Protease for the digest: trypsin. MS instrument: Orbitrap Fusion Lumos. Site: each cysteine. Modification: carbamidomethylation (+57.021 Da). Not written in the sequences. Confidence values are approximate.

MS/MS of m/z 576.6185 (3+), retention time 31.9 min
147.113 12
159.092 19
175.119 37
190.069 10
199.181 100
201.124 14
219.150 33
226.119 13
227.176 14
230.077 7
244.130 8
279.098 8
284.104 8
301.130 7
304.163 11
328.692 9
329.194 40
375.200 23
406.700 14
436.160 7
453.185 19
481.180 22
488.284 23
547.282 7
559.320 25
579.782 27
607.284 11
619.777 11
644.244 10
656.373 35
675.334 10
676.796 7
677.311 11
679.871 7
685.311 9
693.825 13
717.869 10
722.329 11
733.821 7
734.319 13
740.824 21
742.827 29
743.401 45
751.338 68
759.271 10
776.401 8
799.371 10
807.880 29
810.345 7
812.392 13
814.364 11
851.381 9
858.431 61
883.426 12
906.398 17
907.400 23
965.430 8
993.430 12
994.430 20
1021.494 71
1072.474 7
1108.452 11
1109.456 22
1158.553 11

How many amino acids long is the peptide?
Its length is 15 residues.

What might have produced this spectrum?
1. LIDNNHYDSPAIAER, probability 99%

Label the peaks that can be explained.
y1 = 175.119 | a2 = 199.181 | b2 = 227.176 | int. DN = 230.077 | int. YD = 279.098 | int. HY = 301.130 | y2 = 304.163 | y6^2 = 328.692 | y3 = 375.200 | int. DNNH = 481.180 | y4 = 488.284 | y5 = 559.320 | y10^2 = 579.782 | y6 = 656.373 | y12-NH3^2 = 685.311 | y12^2 = 693.825 | y13-NH3^2 = 742.827 | y7 = 743.401 | y13^2 = 751.338 | y14-NH3^2 = 799.371 | y14^2 = 807.880 | y8 = 858.431 | y9 = 1021.494 | b9 = 1072.474 | y10 = 1158.553

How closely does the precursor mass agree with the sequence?
The calculated m/z is 576.6164, so the error is +3.6 ppm.

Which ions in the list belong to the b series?
b2 and b9.

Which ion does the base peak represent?
At m/z 199.181 the ion is a2, which denotes the first 2 residues (LI), charge 1+, minus CO.